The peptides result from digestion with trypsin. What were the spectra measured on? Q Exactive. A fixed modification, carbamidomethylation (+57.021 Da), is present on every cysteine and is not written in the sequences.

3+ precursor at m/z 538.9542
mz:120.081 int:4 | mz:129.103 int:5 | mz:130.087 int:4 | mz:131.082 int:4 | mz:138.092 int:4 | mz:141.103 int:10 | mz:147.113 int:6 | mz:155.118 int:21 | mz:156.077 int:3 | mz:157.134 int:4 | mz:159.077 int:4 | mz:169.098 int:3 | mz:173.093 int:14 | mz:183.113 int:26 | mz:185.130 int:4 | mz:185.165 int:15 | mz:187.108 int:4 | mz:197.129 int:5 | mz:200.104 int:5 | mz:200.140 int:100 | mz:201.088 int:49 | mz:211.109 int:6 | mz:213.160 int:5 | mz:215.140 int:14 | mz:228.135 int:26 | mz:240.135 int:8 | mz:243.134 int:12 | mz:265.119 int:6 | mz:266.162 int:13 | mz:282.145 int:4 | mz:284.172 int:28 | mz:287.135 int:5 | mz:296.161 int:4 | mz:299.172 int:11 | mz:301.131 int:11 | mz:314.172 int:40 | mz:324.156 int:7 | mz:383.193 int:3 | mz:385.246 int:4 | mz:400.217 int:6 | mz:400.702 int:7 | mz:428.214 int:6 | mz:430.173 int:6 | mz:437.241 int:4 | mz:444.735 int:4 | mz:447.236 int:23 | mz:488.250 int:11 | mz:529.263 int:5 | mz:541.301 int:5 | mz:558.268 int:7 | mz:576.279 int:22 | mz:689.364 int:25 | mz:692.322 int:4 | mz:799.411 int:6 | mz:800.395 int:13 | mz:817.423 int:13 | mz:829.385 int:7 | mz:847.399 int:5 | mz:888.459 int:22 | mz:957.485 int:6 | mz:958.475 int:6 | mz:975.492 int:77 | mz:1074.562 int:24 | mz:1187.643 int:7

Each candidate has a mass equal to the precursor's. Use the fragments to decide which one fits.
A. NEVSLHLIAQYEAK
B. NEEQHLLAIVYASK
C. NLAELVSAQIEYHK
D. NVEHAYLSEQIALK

Chosen: C (NLAELVSAQIEYHK). For the b and y ions, the match counts are 1 for A, 1 for B, 16 for C and 1 for D.

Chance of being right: 99%
Peak identities: a2 at 200.14 | y8 at 975.49 | internal-AE at 201.09 | internal-LAE at 314.17 | y2 at 284.17 | b2 at 228.14 | y5 at 689.36 | y9 at 1074.56 | y3 at 447.24 | y7 at 888.46 | y4 at 576.28 | internal-LV-CO at 185.17 | internal-EL-CO at 215.14 | internal-AE-CO at 173.09 | y6-NH3 at 800.40 | y6 at 817.42 | y2-H2O at 266.16 | internal-EL at 243.13 | y8^2+ at 488.25 | internal-YH at 301.13 | b3 at 299.17 | y4-H2O at 558.27 | y6-NH3^2+ at 400.70 | y10 at 1187.64 | b4 at 428.21 | y8-H2O at 957.49 | y1 at 147.11 | a4 at 400.22 | b2-NH3 at 211.11 | internal-EYH at 430.17 | y6-H2O at 799.41 | internal-SAQ at 287.14 | internal-AQ at 200.10 | internal-LV at 213.16 | y1-H2O at 129.10 | b5 at 541.30 | b3-NH3 at 282.15 | internal-SA-CO at 131.08 | internal-SA at 159.08 | internal-LA at 185.13 | internal-VS at 187.11 | y7^2+ at 444.74 | internal-LA-CO at 157.13 | internal-LAE-H2O at 296.16 | y1-NH3 at 130.09 | internal-VS-H2O at 169.10